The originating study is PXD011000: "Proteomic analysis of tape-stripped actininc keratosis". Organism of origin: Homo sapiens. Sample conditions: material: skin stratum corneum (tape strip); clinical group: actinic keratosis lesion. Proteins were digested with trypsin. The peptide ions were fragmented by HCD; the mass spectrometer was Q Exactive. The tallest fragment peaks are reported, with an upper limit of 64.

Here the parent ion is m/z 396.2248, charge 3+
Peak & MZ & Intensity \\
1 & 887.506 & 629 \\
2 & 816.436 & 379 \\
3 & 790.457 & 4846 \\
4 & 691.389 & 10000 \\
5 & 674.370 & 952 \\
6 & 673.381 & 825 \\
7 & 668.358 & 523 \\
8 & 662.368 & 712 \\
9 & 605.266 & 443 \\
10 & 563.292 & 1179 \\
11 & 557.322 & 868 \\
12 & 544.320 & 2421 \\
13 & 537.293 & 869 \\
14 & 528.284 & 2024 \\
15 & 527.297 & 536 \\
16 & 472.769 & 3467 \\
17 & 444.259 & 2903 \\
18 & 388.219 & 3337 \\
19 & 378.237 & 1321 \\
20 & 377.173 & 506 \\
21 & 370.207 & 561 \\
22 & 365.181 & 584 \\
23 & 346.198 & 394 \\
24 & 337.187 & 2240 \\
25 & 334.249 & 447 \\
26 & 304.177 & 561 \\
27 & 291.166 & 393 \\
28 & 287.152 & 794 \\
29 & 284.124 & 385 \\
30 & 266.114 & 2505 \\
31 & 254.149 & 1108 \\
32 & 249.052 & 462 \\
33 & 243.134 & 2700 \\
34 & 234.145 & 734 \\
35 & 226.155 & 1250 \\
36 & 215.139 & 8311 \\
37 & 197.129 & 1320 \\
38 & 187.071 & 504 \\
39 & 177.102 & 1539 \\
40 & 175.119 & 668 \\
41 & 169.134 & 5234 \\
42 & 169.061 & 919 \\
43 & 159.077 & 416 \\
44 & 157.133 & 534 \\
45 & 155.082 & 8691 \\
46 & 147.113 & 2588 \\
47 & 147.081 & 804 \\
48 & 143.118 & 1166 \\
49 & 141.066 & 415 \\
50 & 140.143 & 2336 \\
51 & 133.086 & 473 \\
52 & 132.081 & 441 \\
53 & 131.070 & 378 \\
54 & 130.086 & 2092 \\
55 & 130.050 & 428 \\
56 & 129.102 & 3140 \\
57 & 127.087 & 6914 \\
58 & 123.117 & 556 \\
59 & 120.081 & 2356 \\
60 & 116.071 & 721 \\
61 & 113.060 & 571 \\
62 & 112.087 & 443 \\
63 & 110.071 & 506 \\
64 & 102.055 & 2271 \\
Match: IEGPVFRPGSK - 0.99
Modifications: none
Calculated mass: 1185.6506 Da
Error: +1.7 ppm
Matched intensity: 78%
Bond coverage: 10 of 10
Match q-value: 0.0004
From protein: Desmoglein-1 (DSG1, Q02413)
Protein positions: 380-390
Species: Homo sapiens
Precursor neutral mass: 1185.653 Da
Explained peaks:
y6+: 691.389
internal GP: 155.082
a2+: 215.139
internal GP-CO: 127.087
internal PV-CO: 169.134
y7+: 790.457
y9++: 472.769
y4+: 388.219
y1-H2O+: 129.102
y8++: 444.259
b2+: 243.134
y1+: 147.113
internal EGP-H2O: 266.114
y5+: 544.320
immonium F: 120.081
immonium E: 102.055
y1-NH3+: 130.086
y10-H2O++: 528.284
internal PV: 197.129
internal GPV: 254.149
internal EG-H2O: 169.061
y10++: 537.293
y6-H2O+: 673.381
y2+: 234.145
y8+: 887.506
y4-H2O+: 370.207
internal FR: 304.177
y5-NH3+: 527.297
internal EG: 187.071
immonium R-NH3: 112.087
internal EG-CO: 159.077
y6++: 346.198
y3+: 291.166
internal EGP: 284.124